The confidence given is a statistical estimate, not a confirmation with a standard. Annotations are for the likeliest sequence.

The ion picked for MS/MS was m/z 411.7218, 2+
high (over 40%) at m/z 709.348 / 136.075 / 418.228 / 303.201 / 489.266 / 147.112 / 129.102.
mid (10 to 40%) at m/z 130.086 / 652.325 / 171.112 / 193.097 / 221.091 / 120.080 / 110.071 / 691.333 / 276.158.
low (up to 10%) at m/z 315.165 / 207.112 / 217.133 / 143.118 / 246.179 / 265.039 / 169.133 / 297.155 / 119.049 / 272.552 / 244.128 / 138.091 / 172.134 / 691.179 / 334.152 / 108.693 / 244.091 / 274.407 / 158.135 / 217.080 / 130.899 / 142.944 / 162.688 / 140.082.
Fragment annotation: y1-H2O at 129.102 | y1-NH3 at 130.086 | immonium Y at 136.075 | a2 at 143.118 | y1 at 147.112 | b2 at 171.112 | internal GY-CO at 193.097 | internal GY at 221.091 | internal AN[+0.9840]G at 244.091 | y2 at 246.179 | y3 at 303.201 | y4 at 418.228 | y5 at 489.266 | y6 at 652.325 | y7 at 709.348
Peptide: IGYAN[+0.9840]GVK - confident
Bond coverage: 7 of 7
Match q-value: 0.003
Protein: phosphoglucomutase (alpha-D-glucose-1,6-bisphosphate-dependent) (DASC09_050740, A0AAV5QSN5)
Protein positions: 78-85

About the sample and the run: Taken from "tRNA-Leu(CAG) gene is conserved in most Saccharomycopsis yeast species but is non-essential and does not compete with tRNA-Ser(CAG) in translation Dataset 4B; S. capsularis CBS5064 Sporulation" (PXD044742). The sample was taken from Saccharomycopsis capsularis. Experimental condition: strain: CBS 5064; material: cells; treatment: sporulation conditions; medium: YM agar; time: 24 days at 25 °C. Enzymatic digestion was performed using trypsin. Source instrument: Q Exactive. Where isotope peaks gave a fragment's charge, it was converted to its singly charged m/z.